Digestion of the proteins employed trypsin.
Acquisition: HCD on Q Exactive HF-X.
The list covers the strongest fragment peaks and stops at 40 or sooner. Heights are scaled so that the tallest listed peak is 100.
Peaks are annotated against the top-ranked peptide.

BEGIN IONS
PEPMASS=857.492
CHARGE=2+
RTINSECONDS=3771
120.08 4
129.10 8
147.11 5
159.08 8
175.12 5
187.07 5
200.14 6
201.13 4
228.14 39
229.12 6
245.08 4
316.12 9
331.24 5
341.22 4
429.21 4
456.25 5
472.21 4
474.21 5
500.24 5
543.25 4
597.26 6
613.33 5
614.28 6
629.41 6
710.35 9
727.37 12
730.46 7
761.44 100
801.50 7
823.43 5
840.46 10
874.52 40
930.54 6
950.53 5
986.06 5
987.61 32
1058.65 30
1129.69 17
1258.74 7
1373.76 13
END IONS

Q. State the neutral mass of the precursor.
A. A neutral mass of 1712.969 Da follows from (m/z − 1.00728) × 2.

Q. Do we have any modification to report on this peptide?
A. Nope.

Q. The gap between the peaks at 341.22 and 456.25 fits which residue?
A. gap=115.03; residue=aspartate (D); residue mass=115.03

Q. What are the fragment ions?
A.
120.08 → imm F
175.12 → y1
200.14 → a2
201.13 → internal ID-CO
228.14 → b2
229.12 → internal ID
245.08 → internal DE
316.12 → internal DEA
341.22 → b3
429.21 → internal IDEA
456.25 → b4
472.21 → internal NIDE
710.35 → b7-NH3
727.37 → b7
761.44 → y7
823.43 → b8-NH3
840.46 → b8
874.52 → y8
987.61 → y9
1058.65 → y10
1129.69 → y11
1258.74 → y12
1373.76 → y13

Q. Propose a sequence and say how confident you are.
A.
* LNIDEAALLPGFTALR - 0.99